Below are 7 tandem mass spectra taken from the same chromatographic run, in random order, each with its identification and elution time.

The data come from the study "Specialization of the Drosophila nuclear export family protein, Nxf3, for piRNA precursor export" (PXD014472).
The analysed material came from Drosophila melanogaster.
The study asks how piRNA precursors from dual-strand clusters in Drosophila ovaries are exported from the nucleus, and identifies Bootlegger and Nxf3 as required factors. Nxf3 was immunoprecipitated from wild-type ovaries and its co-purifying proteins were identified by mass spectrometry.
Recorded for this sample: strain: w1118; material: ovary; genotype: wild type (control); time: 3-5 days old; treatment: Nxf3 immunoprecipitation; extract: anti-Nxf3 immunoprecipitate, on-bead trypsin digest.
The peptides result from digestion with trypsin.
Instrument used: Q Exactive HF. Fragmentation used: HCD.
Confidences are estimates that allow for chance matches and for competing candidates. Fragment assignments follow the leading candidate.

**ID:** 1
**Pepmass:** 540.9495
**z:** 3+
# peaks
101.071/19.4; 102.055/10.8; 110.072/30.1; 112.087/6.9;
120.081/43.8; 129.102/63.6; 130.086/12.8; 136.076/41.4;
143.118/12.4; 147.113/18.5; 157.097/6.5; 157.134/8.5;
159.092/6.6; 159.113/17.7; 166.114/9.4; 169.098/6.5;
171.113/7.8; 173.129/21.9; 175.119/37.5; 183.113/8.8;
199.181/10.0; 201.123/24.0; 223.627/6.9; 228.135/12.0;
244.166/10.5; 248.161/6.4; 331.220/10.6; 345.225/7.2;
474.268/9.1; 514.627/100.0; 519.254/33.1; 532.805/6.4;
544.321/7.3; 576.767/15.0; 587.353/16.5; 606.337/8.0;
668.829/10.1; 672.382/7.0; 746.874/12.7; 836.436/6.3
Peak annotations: 175.119 [y1], 331.220 [y2], 166.114 [y2 2+], 223.627 [y3 2+], 519.254 [y8 2+], 576.767 [y9 2+], 668.829 [y11 2+], 746.874 [y13 2+], 169.098 [b2-NH3], 228.135 [internal GVA], 112.087 [immonium R-NH3], 120.081 [immonium F]
Candidate: KGVAIN[Deamidated]FITDDDRR, confident
RT (min): 35.7

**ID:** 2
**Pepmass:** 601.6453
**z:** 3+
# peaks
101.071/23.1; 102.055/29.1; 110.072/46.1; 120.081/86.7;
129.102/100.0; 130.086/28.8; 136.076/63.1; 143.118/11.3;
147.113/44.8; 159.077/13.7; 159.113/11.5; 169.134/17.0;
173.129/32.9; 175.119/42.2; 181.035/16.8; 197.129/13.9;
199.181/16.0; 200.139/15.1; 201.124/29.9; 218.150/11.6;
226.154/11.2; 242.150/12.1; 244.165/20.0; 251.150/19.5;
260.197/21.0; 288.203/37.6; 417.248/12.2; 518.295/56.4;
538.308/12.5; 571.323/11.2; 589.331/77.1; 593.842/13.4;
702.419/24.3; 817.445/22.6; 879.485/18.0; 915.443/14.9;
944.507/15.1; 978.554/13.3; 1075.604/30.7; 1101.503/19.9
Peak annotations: 175.119 [y1], 288.203 [y2], 417.248 [y3], 518.295 [y4], 589.331 [y5], 702.419 [y6], 817.445 [y7], 200.139 [b2], 915.443 [b9], 1101.503 [b11], 571.323 [y5-H2O], 120.081 [b3-H2O 2+], 102.055 [immonium E]
Candidate: AKGTLEAEN[Deamidated]ADLATELR, fairly confident
RT (min): 42.3

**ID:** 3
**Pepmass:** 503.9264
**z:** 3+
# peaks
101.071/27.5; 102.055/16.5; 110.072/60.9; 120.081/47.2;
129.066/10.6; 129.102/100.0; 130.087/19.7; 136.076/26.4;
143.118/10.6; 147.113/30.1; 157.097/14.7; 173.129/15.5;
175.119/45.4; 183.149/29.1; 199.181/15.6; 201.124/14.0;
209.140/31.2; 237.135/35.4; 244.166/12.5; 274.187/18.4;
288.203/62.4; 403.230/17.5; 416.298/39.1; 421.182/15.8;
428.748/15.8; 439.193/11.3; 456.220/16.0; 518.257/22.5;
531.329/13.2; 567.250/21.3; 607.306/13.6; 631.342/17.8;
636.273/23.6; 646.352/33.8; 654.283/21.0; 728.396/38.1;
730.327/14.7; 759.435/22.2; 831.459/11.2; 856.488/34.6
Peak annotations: 147.113 [y1], 416.298 [y3], 531.329 [y4], 646.352 [y5], 759.435 [y6], 856.488 [y7], 428.748 [y7 2+], 237.135 [b2], 439.193 [b4], 567.250 [b5], 654.283 [b6], 129.102 [y1-H2O], 130.087 [y1-NH3], 421.182 [b4-H2O], 636.273 [b6-H2O], 209.140 [a2], 101.071 [immonium Q], 110.072 [immonium H]
Candidate: HVN[Deamidated]SQSPLDDLRK, fairly confident
RT (min): 28.6

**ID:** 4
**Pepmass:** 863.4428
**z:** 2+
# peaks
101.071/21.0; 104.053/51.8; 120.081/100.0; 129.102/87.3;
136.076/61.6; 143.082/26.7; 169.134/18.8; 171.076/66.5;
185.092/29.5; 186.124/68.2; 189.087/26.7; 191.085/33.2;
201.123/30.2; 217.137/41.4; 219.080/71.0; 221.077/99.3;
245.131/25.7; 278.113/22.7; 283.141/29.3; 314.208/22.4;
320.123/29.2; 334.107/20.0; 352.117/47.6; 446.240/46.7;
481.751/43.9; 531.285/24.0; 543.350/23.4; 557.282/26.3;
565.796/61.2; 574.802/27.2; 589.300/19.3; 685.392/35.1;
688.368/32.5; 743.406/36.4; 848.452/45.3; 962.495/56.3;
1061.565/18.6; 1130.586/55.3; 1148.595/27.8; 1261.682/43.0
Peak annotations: 221.077 [y2], 352.117 [y3], 189.087 [b2], 685.392 [b7], 848.452 [b8], 962.495 [b9], 481.751 [b9 2+], 1061.565 [b10], 531.285 [b10 2+], 1148.595 [b11], 574.802 [b11 2+], 1261.682 [b12], 334.107 [y3-H2O], 171.076 [b2-H2O], 1130.586 [b11-H2O], 565.796 [b11-H2O 2+], 186.124 [internal GK], 191.085 [internal MS-CO], 201.123 [internal SL], 217.137 [internal IM-CO], 219.080 [internal MS], 245.131 [internal IM], 278.113 [internal YN], 314.208 [internal SLI], 589.300 [internal PTLYN], 688.368 [internal PTLYNV], 104.053 [immonium M], 136.076 [immonium Y]
Candidate: STGKPTLYNVSLIMSD, confident
RT (min): 58.3

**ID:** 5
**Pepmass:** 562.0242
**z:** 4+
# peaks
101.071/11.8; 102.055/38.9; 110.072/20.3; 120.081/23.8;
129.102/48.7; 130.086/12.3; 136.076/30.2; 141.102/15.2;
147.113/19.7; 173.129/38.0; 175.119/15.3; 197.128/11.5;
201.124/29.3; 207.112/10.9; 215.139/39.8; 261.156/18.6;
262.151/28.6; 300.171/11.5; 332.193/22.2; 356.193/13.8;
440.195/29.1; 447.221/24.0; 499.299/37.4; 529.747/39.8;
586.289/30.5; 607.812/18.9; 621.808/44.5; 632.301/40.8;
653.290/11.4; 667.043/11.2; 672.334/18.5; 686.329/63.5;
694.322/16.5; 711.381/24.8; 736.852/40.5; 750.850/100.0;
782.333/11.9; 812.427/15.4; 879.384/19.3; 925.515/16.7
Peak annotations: 147.113 [y1], 261.156 [y2], 332.193 [y3], 447.221 [y4], 632.301 [y6], 529.747 [b9 2+], 586.289 [b10 2+], 621.808 [b11 2+], 686.329 [b12 2+], 750.850 [b13 2+], 129.102 [y1-H2O], 130.086 [y1-NH3], 102.055 [immonium E]
Candidate: RAAETERDELAEEIANN[Deamidated]ANK, fairly confident / RAAETERDELAEEIAN[Deamidated]NANK, doubtful
The site of the modification is ambiguous.
RT (min): 34.7

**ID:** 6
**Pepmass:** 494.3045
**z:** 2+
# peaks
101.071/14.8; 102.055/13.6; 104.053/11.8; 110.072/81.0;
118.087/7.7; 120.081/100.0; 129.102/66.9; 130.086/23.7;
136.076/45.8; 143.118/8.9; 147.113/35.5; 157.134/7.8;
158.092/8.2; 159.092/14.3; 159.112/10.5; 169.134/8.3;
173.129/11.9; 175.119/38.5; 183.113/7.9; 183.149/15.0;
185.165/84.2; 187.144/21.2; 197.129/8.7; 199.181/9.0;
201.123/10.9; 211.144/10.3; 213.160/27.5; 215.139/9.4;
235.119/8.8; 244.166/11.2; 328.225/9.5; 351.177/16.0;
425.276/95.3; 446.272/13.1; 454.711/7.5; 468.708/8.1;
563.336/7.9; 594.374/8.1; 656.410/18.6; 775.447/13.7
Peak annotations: 118.087 [y1], 328.225 [y3], 425.276 [y4], 775.447 [y7], 213.160 [b2], 563.336 [b5], 185.165 [a2], 351.177 [internal VNH], 110.072 [immonium H]
Candidate: VLVNHPPLV, fairly confident
RT (min): 41.3

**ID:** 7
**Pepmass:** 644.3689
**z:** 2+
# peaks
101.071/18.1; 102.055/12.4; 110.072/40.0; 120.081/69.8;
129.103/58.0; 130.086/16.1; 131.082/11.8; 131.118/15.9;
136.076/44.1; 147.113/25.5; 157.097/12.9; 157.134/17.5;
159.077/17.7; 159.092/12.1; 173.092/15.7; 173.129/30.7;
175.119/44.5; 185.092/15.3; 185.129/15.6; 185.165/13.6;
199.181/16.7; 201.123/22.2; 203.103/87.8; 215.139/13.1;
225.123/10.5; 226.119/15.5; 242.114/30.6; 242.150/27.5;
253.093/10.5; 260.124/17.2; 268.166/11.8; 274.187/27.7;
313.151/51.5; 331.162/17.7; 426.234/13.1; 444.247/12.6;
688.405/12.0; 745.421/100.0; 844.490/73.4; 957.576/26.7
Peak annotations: 175.119 [y1], 274.187 [y2], 688.405 [y6], 745.421 [y7], 844.490 [y8], 957.576 [y9], 159.077 [b2], 260.124 [b3], 331.162 [b4], 444.247 [b5], 242.114 [b3-H2O], 313.151 [b4-H2O], 426.234 [b5-H2O], 131.082 [a2], 129.103 [internal VG-CO], 157.097 [internal VG], 157.134 [internal AL-CO], 173.092 [internal AT], 185.129 [internal AL], 102.055 [immonium E]
Candidate: SATALVGSVVEVR, confident
RT (min): 46.8